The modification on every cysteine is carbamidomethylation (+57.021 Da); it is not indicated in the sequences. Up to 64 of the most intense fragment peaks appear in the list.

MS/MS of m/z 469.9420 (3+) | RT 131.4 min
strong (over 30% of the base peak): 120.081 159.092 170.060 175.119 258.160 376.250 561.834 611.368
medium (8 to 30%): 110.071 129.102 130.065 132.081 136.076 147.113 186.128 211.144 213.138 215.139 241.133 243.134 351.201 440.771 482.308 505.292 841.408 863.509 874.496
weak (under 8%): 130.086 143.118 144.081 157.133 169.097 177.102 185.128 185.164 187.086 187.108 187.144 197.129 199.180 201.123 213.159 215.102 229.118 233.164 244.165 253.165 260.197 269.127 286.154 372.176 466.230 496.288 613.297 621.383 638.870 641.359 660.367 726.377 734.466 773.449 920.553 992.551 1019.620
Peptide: WVLEELRPPIR
Probability: 0.99
Mods: none
Molecular formula: C66H106N18O16
Calculated mass: 1406.8034 Da
Error: +0.5 ppm
Share of listed intensity explained: 54%
Backbone bonds with an ion: 7 of 10
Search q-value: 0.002
Annotated peaks:
159.092: immonium W
175.119: y1
185.164: int(VL-CO)
211.144: int(PI)
213.159: int(VL)
215.139: int(LE-CO)
243.134: int(LE)
258.160: a2
286.154: b2
372.176: int(LEE)
376.250: y6(2+)
440.771: y7(2+)
482.308: y4
496.288: y8-H2O(2+)
505.292: y8(2+)
561.834: y9(2+)
611.368: y10(2+)
621.383: y5-NH3
734.466: y6-NH3
863.509: y7-NH3
992.551: y8-NH3

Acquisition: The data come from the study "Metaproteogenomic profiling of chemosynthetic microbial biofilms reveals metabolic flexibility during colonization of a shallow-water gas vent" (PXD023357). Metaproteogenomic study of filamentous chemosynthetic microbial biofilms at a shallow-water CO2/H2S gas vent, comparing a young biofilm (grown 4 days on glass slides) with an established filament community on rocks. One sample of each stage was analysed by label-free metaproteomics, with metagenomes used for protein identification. Sample conditions: organism: microbial mat metagenome (Epsilon- and Gammaproteobacteria); material: filamentous microbial biofilm; setting: shallow-water marine gas vent, about 3 m depth; extract: total protein, Laemmli buffer and urea, in-gel trypsin digest; method: label-free nanoLC-MS/MS, C18, Q Exactive HF, data-dependent acquisition. The protease here was trypsin.